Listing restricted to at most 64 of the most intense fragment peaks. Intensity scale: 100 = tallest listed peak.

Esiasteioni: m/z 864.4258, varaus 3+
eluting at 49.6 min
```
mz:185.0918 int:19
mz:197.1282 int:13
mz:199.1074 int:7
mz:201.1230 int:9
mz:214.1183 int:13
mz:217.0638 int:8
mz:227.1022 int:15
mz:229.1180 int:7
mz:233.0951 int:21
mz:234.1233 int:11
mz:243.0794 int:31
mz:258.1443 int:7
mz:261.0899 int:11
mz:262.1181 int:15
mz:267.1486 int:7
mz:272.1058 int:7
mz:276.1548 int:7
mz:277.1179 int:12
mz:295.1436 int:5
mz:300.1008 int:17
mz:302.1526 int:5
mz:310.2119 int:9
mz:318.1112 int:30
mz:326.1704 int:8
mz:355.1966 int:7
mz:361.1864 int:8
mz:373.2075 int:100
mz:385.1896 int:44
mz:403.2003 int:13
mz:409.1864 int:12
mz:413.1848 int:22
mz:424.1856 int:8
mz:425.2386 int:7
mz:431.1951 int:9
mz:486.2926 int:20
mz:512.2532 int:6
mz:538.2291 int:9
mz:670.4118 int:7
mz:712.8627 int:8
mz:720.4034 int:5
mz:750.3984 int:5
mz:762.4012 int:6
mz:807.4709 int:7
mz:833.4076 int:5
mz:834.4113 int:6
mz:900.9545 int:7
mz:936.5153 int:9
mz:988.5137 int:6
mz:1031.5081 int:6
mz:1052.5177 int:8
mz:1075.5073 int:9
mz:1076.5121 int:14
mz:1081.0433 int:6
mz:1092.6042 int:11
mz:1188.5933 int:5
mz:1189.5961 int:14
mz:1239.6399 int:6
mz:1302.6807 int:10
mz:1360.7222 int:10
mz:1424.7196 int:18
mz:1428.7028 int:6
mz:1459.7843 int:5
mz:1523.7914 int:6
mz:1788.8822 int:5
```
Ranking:
1. EMGIVN(+0.98)FFEVGQM(+15.99)GVEHALLPEK [0.75]
2. EMGIVNFFEVGQM(+15.99)GVEHALLPEK selected as M+1 [0.10]
The 1 Da shift has two readings: isotope or deamidation.
Observed mass: 2590.256 Da
Ion assignments (top candidate):
y_2: 276.1548
y_3: 373.2075
y_4: 486.2926
y_6: 670.4118
y_7: 807.4709
y_8: 936.5153
y_10: 1092.6042
y_11: 1239.6399
y_13: 1424.7196
y_13++: 712.8627
y_14: 1523.7914
y_14++: 762.4012
y_18++: 1031.5081
y_19++: 1081.0433
b_2: 261.0899
b_3: 318.1112
b_4: 431.1951
y_2-H2O: 258.1443
y_3-H2O: 355.1966
y_13-CH4SO: 1360.7222
y_14-CH4SO: 1459.7843
b_2-H2O: 243.0794
b_3-H2O: 300.1008
b_4-H2O: 413.1848
b_5-H2O: 512.2532
a_2: 233.0951
a_4: 403.2003
int(PE-CO): 199.1074
int(EV-CO): 201.1230
int(PE): 227.1022
int(EV): 229.1180
int(FF-CO): 267.1486
int(FE): 277.1179
int(FF): 295.1436
int(MGI): 302.1526
int(FFE): 424.1856

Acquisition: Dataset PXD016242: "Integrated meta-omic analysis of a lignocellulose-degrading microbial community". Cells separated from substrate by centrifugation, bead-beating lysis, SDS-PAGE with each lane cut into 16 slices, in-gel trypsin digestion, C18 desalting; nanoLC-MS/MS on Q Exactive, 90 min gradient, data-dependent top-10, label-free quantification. Sample details: organism: SEM1b microbial consortium (Ruminiclostridium thermocellum, Coprothermobacter proteolyticus, Methanothermobacter thermautotrophicus and others); material: cells from culture; medium: spruce cellulose medium; time: 18 h. Protease used: trypsin. The fragmentation method was HCD, and the measurements were made on Q Exactive.